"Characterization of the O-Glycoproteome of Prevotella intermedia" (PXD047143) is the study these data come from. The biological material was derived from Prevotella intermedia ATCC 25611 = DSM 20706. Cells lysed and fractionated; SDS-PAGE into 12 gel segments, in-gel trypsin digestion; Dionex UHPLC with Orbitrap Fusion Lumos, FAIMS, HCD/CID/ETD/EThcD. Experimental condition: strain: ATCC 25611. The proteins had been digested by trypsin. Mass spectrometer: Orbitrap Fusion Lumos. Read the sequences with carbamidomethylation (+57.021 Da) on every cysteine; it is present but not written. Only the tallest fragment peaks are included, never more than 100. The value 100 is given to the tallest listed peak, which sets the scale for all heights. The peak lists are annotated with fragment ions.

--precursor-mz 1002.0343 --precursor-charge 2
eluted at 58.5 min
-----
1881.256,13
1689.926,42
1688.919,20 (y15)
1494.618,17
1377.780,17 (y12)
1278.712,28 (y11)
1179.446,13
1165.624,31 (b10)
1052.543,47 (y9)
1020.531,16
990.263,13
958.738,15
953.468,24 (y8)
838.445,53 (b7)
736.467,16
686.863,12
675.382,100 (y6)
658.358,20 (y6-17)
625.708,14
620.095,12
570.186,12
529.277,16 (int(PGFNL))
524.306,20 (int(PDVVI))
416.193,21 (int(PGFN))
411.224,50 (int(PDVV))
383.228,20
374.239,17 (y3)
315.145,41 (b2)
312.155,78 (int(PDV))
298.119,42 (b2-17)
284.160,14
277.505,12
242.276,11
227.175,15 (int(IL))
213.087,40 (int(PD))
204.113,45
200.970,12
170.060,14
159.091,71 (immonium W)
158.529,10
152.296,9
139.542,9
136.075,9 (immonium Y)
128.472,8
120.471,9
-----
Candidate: WQPDVVILVDYPGFNLK
Estimated confidence: very strong
Modified residues: none | Chemical formula: C97H143N21O25 | Calculated mass: 2002.0564 Da | Precursor error: -1.2 ppm | Intensity explained: 68% | Neutral mass: 2002.054 Da | Order not shown by the fragments: W1-Q2, P3-V5, P12-F14, N15-K17